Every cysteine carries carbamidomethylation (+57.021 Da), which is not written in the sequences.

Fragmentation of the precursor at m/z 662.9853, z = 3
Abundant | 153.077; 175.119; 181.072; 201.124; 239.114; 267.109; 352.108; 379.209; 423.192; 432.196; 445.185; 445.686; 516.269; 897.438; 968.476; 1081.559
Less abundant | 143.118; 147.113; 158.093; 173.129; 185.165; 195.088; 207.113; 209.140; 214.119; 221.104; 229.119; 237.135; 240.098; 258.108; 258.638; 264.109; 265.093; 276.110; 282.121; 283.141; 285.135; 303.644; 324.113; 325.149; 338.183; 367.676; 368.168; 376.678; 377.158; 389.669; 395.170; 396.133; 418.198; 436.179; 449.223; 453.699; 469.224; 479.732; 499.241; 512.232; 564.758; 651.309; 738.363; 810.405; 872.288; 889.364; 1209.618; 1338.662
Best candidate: [Carbamyl]-HTMVHEQIASFFHGFR (85%)
Modifications: carbamylation on the N-terminus
Chemical formula: C90H127N27O23S
Calculated mass: 1985.9319 Da
Error: +1.1 ppm
Explained intensity: 66%
Bond coverage: 12 of 15
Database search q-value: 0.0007
Observed mass: 1985.934 Da
Order not shown by the fragments: M3-V4, G14-F15
Ions assigned:
y1: 175.119
y3: 379.209
y4: 516.269
y4 2+: 258.638
y6: 810.405
y7: 897.438
y7 2+: 449.223
y8: 968.476
y9: 1081.559
y10: 1209.618
y11: 1338.662
y12 2+: 738.363
b1: 181.072
b2: 282.121
b4: 512.232
b5 2+: 325.149
b6 2+: 389.669
b7 2+: 453.699
y1-NH3: 158.093
y4-NH3: 499.241
b2-H2O: 264.109
b7-NH3: 889.364
b7-NH3 2+: 445.185
a1: 153.077
int. HG: 195.088
int. VH-CO: 209.140
int. VH: 237.135
int. HE-CO: 239.114
int. EQ-H2O: 240.098
int. EQ: 258.108
int. HE: 267.109
int. FH: 285.135
int. HEQ-H2O: 377.158
int. HEQ: 395.170
int. TMVH: 469.224
b7-NH3 2+ iso1: 445.686

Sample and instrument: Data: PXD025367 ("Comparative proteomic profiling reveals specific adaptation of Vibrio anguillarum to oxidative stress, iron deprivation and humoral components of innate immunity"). This one is from Vibrio anguillarum. Protease for the digest: trypsin. Precursors were fragmented using HCD; instrument: Q Exactive.